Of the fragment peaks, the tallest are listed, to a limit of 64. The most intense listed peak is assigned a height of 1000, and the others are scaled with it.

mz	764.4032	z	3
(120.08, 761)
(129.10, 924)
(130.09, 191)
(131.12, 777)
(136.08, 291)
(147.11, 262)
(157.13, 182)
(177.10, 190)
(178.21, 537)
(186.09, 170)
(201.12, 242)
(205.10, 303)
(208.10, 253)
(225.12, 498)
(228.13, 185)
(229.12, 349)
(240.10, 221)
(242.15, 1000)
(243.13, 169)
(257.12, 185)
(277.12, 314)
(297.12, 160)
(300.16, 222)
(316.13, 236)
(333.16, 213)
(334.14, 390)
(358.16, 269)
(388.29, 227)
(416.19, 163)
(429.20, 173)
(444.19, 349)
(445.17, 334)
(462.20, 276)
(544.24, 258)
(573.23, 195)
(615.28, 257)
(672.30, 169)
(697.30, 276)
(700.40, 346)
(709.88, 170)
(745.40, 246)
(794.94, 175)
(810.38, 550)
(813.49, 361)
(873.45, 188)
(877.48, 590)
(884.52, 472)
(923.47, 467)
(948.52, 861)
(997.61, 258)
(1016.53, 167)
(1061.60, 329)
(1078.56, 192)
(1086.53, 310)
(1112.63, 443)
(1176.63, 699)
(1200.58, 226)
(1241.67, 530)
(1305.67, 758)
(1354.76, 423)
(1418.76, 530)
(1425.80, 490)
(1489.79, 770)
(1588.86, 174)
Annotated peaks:
242.15: b2
129.10: y1-H2O
948.52: y8
1489.79: y13
120.08: immonium F
1305.67: y11
1176.63: y10
877.48: y7
1418.76: y12
1241.67: y11-CH4SO
225.12: b2-NH3
1425.80: y13-CH4SO
884.52: y8-CH4SO
1112.63: y10-CH4SO
1354.76: y12-CH4SO
334.14: internal GFE
813.49: y7-CH4SO
700.40: y6-CH4SO
1061.60: y9
462.20: internal QGFE
358.16: internal LED
147.11: y1
997.61: y9-CH4SO
745.40: y13^2
316.13: internal GFE-H2O
388.29: y3
300.16: internal EVA
333.16: internal QGF
130.09: y1-NH3
873.45: b8
794.94: y14^2
1588.86: y14
429.20: internal ALED
709.88: y12^2
Top hit: IQQGFEVALEDLAINM[+15.9949]DKLK 99%
PTMs: oxidation on M16 | Formula: C101H167N25O33S | Monoisotopic mass: 2290.1879 Da | Explained intensity: 63% | Bonds covered: 11 of 19 | Precursor neutral mass: 2290.188 Da

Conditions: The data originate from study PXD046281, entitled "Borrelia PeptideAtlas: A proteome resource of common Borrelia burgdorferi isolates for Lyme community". Material from Borreliella burgdorferi was analysed. The sample: run type: fraction series; strain: B31-5A4; extract: total proteome, high pH reversed-phase fractionation; fraction: fraction 6.